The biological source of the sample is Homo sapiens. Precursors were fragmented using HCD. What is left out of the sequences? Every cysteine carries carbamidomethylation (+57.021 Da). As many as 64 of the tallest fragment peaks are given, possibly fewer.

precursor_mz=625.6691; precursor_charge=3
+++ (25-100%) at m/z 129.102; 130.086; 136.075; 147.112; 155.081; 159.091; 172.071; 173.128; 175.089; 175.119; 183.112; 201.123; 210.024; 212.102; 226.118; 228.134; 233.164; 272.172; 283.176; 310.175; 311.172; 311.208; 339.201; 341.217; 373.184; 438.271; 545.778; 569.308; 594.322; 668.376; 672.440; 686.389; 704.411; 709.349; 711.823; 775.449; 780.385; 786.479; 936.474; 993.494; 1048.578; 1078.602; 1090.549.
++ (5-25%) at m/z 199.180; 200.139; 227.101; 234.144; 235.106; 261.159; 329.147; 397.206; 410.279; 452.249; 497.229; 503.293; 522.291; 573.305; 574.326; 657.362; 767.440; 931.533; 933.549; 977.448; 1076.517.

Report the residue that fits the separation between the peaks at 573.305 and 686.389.
The two peaks differ by 113.084; this matches leucine or isoleucine (L/I), residue mass 113.084.

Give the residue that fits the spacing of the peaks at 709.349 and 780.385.
Gap: 71.036 | Match: alanine (A) | Residue mass: 71.037

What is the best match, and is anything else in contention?
* VTFPGALVPGGVADAAAAYK | almost certain

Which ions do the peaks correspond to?
129.102 is y1-H2O | 130.086 is y1-NH3 | 136.075 is Imm-Y | 147.112 is y1 | 173.128 is a2 | 183.112 is b2-H2O | 201.123 is b2 | 212.102 is PGG internal | 226.118 is PGA internal | 228.134 is GVA internal | 310.175 is y2 | 311.172 is VPGG internal | 329.147 is ADAA internal | 339.201 is PGAL internal | 341.217 is GALV internal | 373.184 is FPGA internal | 438.271 is PGALV internal | 452.249 is y4 | 545.778 is y12²⁺ | 573.305 is b6 | 594.322 is y6 | 668.376 is b7-H2O | 686.389 is b7 | 709.349 is y7 | 767.440 is b8-H2O | 780.385 is y8 | 936.474 is y10 | 993.494 is y11 | 1090.549 is y12

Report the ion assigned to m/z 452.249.
The peak at m/z 452.249 is y4: the last 4 residues (AAYK), charge 1+.